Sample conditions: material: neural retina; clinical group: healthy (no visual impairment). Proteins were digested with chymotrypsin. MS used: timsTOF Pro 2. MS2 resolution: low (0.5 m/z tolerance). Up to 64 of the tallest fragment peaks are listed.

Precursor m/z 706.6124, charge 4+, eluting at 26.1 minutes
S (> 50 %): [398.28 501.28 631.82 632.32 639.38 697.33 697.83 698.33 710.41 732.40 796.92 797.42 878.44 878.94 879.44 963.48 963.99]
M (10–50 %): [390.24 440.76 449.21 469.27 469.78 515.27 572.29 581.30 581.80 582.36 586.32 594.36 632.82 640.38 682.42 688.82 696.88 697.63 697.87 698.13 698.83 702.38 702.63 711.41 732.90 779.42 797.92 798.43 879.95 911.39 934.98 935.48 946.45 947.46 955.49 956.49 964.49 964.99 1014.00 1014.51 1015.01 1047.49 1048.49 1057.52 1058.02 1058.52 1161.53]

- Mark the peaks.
  594.36 is y4, 696.88 is y11^2, 732.40 is y12^2 +A, 796.92 is y13^2 +E, 878.44 is y14^2 +Y, 586.32 is y14^3, 935.48 is y15^2 +I, 963.48 is y16^2 +G, 1014.00 is y17^2 +T, 1057.52 is y18^2 +S, 398.28 is b4, 639.38 is b7 +PSG, 710.41 is b8 +A, 797.42 is b9 +S, 955.49 is b11 +TG, 449.21 is y3-NH3, 779.42 is b9-H2O, 682.42 is a8, 702.38 is prec-H2O^4, 640.38 is b7 iso1, 711.41 is b8 iso1, 956.49 is b11 iso1

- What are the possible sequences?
  RAAVPSGASTGIYEALELRDGDKQRY
Chance of being right: 0.99
Other possibilities: none